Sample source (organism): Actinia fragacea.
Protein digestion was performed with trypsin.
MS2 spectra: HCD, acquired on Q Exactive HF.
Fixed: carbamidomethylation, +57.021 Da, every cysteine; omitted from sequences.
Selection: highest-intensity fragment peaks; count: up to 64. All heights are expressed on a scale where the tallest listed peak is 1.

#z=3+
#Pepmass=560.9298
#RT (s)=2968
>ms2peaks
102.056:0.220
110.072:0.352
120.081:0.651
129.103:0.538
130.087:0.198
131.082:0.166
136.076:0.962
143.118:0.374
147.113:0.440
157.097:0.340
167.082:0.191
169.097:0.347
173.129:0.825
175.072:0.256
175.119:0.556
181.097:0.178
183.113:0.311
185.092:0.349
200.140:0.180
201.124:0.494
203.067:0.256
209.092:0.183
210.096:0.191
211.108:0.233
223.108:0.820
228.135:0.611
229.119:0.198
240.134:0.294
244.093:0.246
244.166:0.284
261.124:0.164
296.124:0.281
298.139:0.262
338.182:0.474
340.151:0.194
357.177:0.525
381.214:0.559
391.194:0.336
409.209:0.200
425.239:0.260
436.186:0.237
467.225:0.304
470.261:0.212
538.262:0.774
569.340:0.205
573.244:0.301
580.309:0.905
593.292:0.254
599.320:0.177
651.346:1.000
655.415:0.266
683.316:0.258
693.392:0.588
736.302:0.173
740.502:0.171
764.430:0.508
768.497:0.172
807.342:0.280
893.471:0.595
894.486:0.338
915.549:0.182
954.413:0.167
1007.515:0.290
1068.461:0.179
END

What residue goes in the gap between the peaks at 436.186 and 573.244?
The two peaks differ by 137.058; this matches histidine (H), residue mass 137.059.

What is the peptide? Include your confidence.
DSLPSLNFAYHCEK, near certain, 99%

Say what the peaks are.
147.11 y1, 436.19 y3, 573.24 y4, 736.30 y5, 807.34 y6, 954.41 y7, 1068.46 y8, 683.32 y11²⁺, 203.07 b2, 129.10 y1-H2O, 130.09 y1-NH3, 298.14 b3-H2O, 175.07 a2, 102.06 E immonium, 110.07 H immonium, 120.08 F immonium, 136.08 Y immonium

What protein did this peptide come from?
chitinase (LOC116307000, A0A6P8J0J2, Actinia tenebrosa), residues 78 to 91.